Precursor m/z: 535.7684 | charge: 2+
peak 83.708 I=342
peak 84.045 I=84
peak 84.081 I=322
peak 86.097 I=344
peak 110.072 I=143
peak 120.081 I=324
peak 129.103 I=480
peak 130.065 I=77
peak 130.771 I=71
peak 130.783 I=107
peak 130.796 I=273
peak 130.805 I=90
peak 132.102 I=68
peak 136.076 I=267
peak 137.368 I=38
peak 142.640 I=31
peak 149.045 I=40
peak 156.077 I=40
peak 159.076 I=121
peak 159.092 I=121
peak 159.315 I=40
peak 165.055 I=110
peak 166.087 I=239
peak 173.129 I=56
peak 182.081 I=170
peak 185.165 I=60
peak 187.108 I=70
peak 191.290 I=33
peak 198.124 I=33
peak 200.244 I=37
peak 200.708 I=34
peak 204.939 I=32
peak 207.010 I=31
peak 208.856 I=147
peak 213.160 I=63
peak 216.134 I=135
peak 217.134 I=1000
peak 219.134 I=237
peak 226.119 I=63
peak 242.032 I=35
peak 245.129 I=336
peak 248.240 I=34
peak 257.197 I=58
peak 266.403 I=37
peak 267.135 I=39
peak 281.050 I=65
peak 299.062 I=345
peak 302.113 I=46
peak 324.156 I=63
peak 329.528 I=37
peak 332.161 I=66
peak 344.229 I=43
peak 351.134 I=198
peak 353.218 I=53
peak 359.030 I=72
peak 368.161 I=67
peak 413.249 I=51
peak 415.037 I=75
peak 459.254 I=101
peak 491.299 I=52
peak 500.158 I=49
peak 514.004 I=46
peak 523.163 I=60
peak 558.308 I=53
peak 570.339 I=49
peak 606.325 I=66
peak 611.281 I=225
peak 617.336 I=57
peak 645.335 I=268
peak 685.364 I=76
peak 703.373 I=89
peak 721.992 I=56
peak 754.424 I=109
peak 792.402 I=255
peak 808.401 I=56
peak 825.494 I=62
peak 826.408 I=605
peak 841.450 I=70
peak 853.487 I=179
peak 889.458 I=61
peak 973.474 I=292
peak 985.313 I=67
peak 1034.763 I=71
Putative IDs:
1. PFSKKDWY (prob. 0.99)
Modified residues: none
Formula: C53H71N11O13
Calculated mass: 1069.5233 Da
Precursor error: -1.0 ppm
Matched intensity: 40%
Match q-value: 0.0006
Organism: Homo sapiens
Order not shown by the fragments: K5-D6
Fragment ions: 84.081 = Imm-K-NH3, 120.081 = Imm-F, 136.076 = Imm-Y, 159.092 = Imm-W, 182.081 = y1, 217.134 = a2, 245.129 = b2, 332.161 = b3, 344.229 = int SKK, 368.161 = y2, 459.254 = int SKKD, 491.299 = int FSKK, 570.339 = b5-H2O, 611.281 = y4, 685.364 = b6-H2O, 703.373 = b6, 808.401 = y6-H2O, 826.408 = y6, 889.458 = b7, 973.474 = y7

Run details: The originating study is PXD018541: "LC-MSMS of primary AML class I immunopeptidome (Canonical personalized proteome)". The sample comes from Homo sapiens. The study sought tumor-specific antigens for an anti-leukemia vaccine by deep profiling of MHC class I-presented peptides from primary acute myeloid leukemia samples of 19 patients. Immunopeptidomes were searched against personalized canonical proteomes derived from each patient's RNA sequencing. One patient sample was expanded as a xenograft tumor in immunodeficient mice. The sample: material: leukemic blasts; clinical group: acute myeloid leukemia; extract: MHC class I peptides. Enzyme: none (no digestion step). Mass spectrometer: Q Exactive HF.